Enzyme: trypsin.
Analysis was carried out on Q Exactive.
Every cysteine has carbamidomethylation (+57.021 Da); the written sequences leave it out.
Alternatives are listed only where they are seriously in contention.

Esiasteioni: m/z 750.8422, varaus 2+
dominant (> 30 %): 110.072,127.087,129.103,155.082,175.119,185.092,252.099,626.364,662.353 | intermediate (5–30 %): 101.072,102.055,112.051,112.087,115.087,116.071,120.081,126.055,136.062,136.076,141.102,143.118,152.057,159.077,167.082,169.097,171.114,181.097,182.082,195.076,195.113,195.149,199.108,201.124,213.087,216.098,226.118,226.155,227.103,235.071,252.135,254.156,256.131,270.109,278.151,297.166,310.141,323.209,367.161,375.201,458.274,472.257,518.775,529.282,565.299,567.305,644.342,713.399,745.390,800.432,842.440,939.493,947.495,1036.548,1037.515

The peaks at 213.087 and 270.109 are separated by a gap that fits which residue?
Taking the difference yields 57.022, in agreement with glycine (G), residue mass 57.021.

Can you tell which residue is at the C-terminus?
Tyrosine, written Y.

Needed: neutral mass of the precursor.
Result 1499.670 Da; calc: (m/z − 1.00728) × 2.

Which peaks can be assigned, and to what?
182.082 y1; 565.299 y5; 662.353 y6; 213.087 b2; 270.109 b3; 367.161 b4; 644.342 y6-H2O; 745.390 y7-H3PO4; 842.440 y8-H3PO4; 939.493 y9-H3PO4; 1036.548 y10-H3PO4; 518.775 y10-H3PO4 2+; 567.305 y11-H3PO4 2+; 195.076 b2-H2O; 252.099 b3-H2O; 185.092 a2; 252.135 PGP internal; 323.209 PPK internal; 136.076 imm Y

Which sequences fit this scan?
{"DPGPPPPT(ph)PPKTGY": 0.99}

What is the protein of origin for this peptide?
1-phosphatidylinositol-4-phosphate 5-kinase (mss4, Q7S575), residues 925 to 938.

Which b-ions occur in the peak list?
b2, b3 and b4.